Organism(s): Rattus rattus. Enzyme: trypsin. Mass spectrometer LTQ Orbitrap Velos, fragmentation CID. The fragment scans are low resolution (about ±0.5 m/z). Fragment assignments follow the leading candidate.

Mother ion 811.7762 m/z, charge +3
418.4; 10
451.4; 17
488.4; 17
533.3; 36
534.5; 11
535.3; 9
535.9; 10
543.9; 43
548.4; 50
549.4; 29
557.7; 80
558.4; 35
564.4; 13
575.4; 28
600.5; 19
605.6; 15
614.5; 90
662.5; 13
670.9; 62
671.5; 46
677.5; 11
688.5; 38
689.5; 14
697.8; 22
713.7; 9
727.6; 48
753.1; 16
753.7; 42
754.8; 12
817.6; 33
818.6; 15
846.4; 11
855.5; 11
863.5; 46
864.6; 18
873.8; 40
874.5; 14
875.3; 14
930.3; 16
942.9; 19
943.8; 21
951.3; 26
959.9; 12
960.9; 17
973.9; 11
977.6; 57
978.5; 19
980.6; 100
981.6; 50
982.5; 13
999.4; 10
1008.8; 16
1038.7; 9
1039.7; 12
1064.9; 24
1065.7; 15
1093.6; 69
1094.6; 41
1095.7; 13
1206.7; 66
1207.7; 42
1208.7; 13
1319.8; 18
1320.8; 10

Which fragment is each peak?
418.4 = b1, 488.4 = y4, 533.3 = b2, 557.7 = b8++, 575.4 = y5, 605.6 = b9-H2O++, 614.5 = b9++, 670.9 = b10++, 688.5 = y6, 689.5 = y6 iso1, 727.6 = b11++, 817.6 = y7, 818.6 = y7 iso1, 863.5 = b6, 864.6 = b6 iso1, 873.8 = b13++, 930.3 = b14++, 951.3 = y17++, 973.9 = b15++, 977.6 = b7, 978.5 = b7 iso1, 980.6 = y8, 981.6 = y8 iso1, 1008.8 = y18++, 1064.9 = b17-H2O++, 1093.6 = y9, 1094.6 = y9 iso1, 1206.7 = y10, 1207.7 = y10 iso1, 1319.8 = y11, 1320.8 = y11 iso1

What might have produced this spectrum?
(itraq8)-LDTGGDNHLLLYELSSIIR
How sure: 99%
Not ruled out: none close

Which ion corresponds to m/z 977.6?
For m/z 977.6, the assignment is b7: the first 7 residues (LDTGGDN), charge 1+.

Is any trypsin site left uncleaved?
No missed sites.

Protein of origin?
cAMP and cAMP-inhibited cGMP 3',5'-cyclic phosphodiesterase 10A (Pde10a, Q9QYJ6, Rattus norvegicus), residues 96 to 114.